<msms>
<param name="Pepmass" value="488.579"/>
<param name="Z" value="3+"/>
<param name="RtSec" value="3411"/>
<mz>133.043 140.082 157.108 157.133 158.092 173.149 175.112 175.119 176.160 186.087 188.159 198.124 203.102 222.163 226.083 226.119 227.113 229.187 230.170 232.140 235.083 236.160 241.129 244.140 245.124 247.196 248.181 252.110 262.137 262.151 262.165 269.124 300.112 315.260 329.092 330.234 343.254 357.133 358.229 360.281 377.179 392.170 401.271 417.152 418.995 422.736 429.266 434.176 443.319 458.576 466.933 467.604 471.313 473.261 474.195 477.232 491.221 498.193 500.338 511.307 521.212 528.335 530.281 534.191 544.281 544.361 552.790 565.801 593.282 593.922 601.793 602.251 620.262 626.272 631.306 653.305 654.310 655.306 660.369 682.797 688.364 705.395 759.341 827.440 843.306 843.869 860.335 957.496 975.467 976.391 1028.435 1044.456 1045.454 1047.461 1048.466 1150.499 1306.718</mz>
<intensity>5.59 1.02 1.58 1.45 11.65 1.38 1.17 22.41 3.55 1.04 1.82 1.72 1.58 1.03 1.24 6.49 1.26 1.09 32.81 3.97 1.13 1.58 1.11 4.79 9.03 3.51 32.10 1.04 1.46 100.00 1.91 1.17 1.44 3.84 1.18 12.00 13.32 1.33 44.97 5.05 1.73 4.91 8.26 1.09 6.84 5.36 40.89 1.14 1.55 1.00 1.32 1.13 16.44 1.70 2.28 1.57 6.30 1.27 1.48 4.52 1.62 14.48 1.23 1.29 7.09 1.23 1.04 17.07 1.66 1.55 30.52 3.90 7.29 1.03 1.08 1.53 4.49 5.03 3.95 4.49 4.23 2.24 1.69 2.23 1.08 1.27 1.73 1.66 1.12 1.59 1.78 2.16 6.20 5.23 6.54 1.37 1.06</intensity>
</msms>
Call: (+229.16)-LQGC(+57.02)RENDSR (0.99)
Formula: C54[13C]4H99N20[15N]O21S
Theoretical neutral mass: 1462.7150 Da
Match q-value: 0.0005
Source protein: Polypeptide N-acetylgalactosaminyltransferase 2 (GALNT2, Q10471)
Residues: 510-519
Taxon: Homo sapiens
Precursor neutral mass: 1462.715 Da
Peaks accounted for: y2 at 262.151; tag ion at 230.170; b8²⁺ at 601.793; y1 at 175.119; b2 at 471.313; b3 at 528.335; b1 at 343.254; y1-NH3 at 158.092; y2-NH3 at 245.124; y5 at 620.262; b7²⁺ at 544.281; y4 at 491.221; imm C(cam) at 133.043; b5²⁺ at 422.736; y2-H2O at 244.140; b3-NH3 at 511.307; b4 at 688.364; a4 at 660.369; y5-H2O at 602.251; a1 at 315.260; y4-NH3 at 474.195; b5-NH3 at 827.440; y3 at 377.179; y6-NH3 at 759.341; b8-NH3²⁺ at 593.282; y8-NH3 at 976.391; y1-H2O at 157.108; a2 at 443.319; a3 at 500.338; int QG at 186.087

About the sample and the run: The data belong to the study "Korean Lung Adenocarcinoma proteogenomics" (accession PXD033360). The biological material was derived from Homo sapiens. Experimental condition: material: lung tissue; clinical group: never-smoker lung adenocarcinoma without EGFR or ALK alteration; extract: tryptic peptides, high-pH reversed-phase fraction, global proteome; fraction: 6. Protein digestion was performed with trypsin. Mass spectrometer Q Exactive, fragmentation HCD.